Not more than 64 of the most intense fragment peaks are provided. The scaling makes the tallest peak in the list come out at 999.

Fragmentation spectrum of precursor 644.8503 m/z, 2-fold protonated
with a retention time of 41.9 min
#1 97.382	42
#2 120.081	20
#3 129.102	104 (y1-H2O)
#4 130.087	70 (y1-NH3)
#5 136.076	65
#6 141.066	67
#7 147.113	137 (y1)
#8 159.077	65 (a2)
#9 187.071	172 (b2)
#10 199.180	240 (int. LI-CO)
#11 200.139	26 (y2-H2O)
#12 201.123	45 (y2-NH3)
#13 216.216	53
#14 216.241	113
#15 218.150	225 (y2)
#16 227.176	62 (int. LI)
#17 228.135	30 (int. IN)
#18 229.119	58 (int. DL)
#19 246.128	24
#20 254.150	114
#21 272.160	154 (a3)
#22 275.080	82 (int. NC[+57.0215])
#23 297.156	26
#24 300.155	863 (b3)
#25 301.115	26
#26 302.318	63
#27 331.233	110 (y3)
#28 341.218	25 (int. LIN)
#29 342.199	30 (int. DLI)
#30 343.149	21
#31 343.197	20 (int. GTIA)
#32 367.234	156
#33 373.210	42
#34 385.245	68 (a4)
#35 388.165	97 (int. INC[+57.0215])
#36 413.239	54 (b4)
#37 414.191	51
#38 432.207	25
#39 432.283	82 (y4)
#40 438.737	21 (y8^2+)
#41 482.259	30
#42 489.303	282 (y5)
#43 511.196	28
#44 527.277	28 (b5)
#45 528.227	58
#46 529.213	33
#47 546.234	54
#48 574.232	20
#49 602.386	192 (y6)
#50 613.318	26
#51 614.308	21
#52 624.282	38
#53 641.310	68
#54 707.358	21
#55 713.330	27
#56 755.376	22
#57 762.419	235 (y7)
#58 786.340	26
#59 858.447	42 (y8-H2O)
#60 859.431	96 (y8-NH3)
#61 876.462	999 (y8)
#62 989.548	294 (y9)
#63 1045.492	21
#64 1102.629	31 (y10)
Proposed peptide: ADLINC[+57.0215]LGTIAK
Chance of being right: 0.99
PTMs: carbamidomethylation on C6; Chemical formula: C55H97N15O18S; Share of listed intensity explained: 78%; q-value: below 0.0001; Order not shown by the fragments: A1-D2

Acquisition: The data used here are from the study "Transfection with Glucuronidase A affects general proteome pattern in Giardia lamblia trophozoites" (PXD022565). Species: Giardia duodenalis assemblage B. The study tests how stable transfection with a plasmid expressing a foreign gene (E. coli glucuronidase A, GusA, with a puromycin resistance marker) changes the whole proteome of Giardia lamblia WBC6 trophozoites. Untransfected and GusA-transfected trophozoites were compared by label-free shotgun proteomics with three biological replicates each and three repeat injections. Protease: trypsin. Instrument: Q Exactive HF (fragmentation by HCD).